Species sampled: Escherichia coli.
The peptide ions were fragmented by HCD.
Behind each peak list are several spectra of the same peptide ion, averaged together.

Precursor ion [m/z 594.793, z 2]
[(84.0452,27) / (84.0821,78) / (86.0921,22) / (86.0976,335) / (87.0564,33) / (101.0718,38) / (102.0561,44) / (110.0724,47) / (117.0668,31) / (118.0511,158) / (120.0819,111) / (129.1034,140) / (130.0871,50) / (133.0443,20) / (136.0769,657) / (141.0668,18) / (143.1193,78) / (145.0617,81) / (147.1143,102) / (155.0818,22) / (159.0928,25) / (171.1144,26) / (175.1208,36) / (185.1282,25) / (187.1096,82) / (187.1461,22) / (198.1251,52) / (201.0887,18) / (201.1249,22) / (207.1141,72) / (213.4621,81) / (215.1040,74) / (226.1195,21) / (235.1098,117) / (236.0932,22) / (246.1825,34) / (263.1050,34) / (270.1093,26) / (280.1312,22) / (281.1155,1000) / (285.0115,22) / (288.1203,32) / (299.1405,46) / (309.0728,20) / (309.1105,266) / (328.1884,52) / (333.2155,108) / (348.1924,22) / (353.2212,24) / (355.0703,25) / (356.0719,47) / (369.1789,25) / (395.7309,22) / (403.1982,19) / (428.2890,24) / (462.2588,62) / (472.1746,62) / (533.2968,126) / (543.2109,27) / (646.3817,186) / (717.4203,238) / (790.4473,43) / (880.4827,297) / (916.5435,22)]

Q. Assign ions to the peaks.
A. y1 147.11, y2 246.18, y3 333.22, y4 462.26, y5 533.30, y6 646.38, y7 717.42, y8 880.48, b2 309.11, b3 472.17, b4 543.21, y1-H2O 129.10, y1-NH3 130.09, a1 118.05, a2 281.12, int AL 185.13, int SV 187.11, int AE 201.09, int YA-CO 207.11, int YA 235.11, int AES-H2O 270.11, int AES 288.12, int YAL 348.19, imm E-H2O 84.05, imm K-NH3 84.08, imm L/I 86.10, imm E 102.06, imm Y 136.08

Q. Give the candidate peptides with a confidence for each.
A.
#1 (cm)-SYYALAESVK - near certain, 99%

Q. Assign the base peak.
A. m/z 281.1155 corresponds to a2, i.e. the first 2 residues (SY), charge 1+, minus CO.

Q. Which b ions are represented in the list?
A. b2, b3 and b4.